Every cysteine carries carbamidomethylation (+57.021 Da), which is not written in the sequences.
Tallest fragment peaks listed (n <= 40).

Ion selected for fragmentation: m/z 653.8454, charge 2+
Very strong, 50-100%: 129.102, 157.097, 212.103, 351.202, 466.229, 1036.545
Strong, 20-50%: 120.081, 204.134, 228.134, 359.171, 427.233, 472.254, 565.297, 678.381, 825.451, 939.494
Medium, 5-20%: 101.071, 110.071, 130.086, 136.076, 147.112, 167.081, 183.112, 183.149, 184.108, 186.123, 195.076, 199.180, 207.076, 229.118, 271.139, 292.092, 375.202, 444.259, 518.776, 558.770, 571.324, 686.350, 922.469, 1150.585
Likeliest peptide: (+43.01)-LNPNFLVDFGK, almost certain, 99%
Chemical formula: C61H91N15O17
Explained intensity: 80%
Measured neutral mass: 1305.676 Da
Order not fixed by the main ion series: none
Annotation: 120.081 (immonium F) | 129.102 (a1) | 130.086 (y1-NH3) | 147.112 (y1) | 157.097 (b1) | 184.108 (internal-NP-CO) | 186.123 (y2-H2O) | 204.134 (y2) | 212.103 (internal-NP) | 271.139 (b2) | 351.202 (y3) | 359.171 (internal-PNF) | 375.202 (internal-NFL) | 466.229 (y4) | 472.254 (internal-PNFL) | 518.776 (y9 2+) | 565.297 (y5) | 571.324 (internal-PNFLV) | 678.381 (y6) | 686.350 (internal-PNFLVD) | 825.451 (y7) | 922.469 (y8-NH3) | 939.494 (y8) | 1036.545 (y9) | 1150.585 (y10)

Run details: The biological material was derived from Homo sapiens. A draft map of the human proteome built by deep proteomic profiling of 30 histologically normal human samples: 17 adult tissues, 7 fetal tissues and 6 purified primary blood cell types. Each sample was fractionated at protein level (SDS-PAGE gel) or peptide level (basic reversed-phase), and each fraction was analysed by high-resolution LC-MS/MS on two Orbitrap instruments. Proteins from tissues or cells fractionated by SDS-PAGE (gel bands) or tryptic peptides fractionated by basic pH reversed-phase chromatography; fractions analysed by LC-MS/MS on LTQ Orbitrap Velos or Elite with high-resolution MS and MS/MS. Sample details: clinical group: histologically normal; time: adult; material: lung; extract: basic reversed-phase peptide fractionation; method: basic reversed-phase fractionation, LTQ Orbitrap Velos; fraction: 01. Proteins were proteolysed with trypsin. Frag. method: HCD.